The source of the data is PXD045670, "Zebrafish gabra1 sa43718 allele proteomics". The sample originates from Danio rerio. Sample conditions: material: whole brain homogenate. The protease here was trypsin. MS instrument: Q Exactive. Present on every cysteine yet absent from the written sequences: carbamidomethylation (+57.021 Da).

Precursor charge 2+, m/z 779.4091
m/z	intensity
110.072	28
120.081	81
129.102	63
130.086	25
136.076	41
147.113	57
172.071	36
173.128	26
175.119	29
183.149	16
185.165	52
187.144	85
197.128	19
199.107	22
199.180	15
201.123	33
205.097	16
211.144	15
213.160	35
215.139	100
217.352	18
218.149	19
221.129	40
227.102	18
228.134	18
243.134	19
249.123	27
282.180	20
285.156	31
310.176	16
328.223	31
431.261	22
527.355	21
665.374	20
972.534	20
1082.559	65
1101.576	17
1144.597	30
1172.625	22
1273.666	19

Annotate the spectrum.
129.102,y1-H2O
130.086,y1-NH3
147.113,y1
172.071,b2
201.123,y2-NH3
218.149,y2
285.156,b3
972.534,y9
1101.576,y10
1172.625,y11
1273.666,y12

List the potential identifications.
1. NGLTAEEDALNVIAK - 0.99

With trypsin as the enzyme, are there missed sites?
No, none.

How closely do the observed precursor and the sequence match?
The calculated m/z equals 779.4096; accordingly, the error equals -0.6 ppm.

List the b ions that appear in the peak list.
b2 and b3.